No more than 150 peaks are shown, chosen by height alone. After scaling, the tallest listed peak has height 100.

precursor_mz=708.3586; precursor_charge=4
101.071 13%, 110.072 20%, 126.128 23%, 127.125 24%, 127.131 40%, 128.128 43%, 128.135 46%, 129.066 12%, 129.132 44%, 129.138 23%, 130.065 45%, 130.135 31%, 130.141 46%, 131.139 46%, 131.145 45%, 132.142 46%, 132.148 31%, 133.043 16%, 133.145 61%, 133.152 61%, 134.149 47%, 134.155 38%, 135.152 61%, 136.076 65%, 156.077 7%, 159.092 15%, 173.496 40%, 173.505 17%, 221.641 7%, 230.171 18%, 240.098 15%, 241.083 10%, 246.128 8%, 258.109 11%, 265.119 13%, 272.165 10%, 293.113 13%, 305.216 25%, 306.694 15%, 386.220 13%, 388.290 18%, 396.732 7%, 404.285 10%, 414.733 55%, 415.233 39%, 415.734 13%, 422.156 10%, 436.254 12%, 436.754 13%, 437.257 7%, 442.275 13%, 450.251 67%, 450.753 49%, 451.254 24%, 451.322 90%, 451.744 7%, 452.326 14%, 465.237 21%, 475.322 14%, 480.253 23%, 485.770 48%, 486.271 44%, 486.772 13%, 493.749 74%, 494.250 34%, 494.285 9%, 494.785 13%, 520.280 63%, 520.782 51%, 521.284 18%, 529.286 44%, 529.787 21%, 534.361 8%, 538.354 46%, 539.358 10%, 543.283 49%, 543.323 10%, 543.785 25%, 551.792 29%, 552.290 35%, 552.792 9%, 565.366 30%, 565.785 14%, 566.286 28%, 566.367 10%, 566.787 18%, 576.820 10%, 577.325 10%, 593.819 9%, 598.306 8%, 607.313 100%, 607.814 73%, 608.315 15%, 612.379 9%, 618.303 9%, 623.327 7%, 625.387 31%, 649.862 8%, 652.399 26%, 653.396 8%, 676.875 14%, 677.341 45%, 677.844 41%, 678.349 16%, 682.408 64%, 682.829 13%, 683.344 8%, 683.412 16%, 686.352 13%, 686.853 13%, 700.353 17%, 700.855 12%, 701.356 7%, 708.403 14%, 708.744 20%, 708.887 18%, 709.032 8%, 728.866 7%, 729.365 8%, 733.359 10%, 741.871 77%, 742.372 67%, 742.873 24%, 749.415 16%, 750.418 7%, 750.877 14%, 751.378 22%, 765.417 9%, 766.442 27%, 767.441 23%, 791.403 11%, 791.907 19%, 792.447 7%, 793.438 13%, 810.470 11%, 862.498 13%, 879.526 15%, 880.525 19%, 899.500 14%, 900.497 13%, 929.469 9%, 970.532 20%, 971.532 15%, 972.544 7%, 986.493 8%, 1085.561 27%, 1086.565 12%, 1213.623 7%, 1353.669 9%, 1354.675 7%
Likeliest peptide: (+304.21)-VAHSDDGVQWTVYEEQGSSK(+304.21) [99%]
Modified residues: a TMTpro tag on the N-terminus and a TMTpro tag on K20
Chemical formula: C111[13C]14H190N28[15N]4O42
Precursor error: -0.5 ppm
Bonds covered: 14 of 19
Species: Mus musculus
Neutral mass: 2829.405 Da
Identified fragments: 101.07 imm(Q); 110.07 imm(H); 126.13 tag reporter; 127.13 tag reporter; 127.13 tag reporter; 128.13 tag reporter; 128.14 tag reporter; 129.13 tag reporter; 129.14 tag reporter; 130.14 tag reporter; 130.14 tag reporter; 131.14 tag reporter; 131.15 tag reporter; 132.14 tag reporter; 132.15 tag reporter; 133.15 tag reporter; 133.15 tag reporter; 134.15 tag reporter; 134.16 tag reporter; 135.15 tag reporter; 136.08 imm(Y); 159.09 imm(W); 240.10 int EQ-H2O; 258.11 int EQ; 265.12 int YE-CO; 293.11 int YE; 305.22 intact tag; 306.69 b3^2+; 396.73 y5-H2O^2+; 404.29 b1; 422.16 int YEE; 451.32 y1; 452.33 y1 isotope; 465.24 b6^2+; 475.32 b2; 493.75 b7^2+; 494.25 b7^2+ isotope; 538.35 y2; 539.36 y2 isotope; 543.28 b8^2+; 543.79 b8^2+ isotope; 598.31 b9-H2O^2+; 607.31 b9^2+; 607.81 b9^2+ isotope; 608.32 b9^2+ 2nd isotope; 612.38 b3; 625.39 y3; 682.41 y4; 683.41 y4 isotope; 700.35 b10^2+; 700.86 b10^2+ isotope; 701.36 b10^2+ 2nd isotope; 741.87 b11-H2O^2+; 742.37 b11-H2O^2+ isotope; 742.87 b11-H2O^2+ 2nd isotope; 750.88 b11^2+; 751.38 b11^2+ isotope; 791.40 b12-H2O^2+; 791.91 b12-H2O^2+ isotope; 793.44 y5-NH3; 810.47 y5; 929.47 b6; 986.49 b7; 1085.56 b8; 1086.57 b8 isotope; 1213.62 b9
Another precursor seems to contribute: (+304.21)-HTLDGAAC(+57.02)LLNSNK(+304.21) (3+), giving 543.32 b2; 565.37 y2; 652.40 y3; 766.44 y4; 879.53 y5; 899.50 b6; 970.53 b7

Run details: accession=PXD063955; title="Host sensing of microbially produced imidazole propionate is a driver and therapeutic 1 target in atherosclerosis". Organism(s): Mus musculus. Protease: trypsin. The instrument was Orbitrap Fusion, and the fragmentation method was HCD.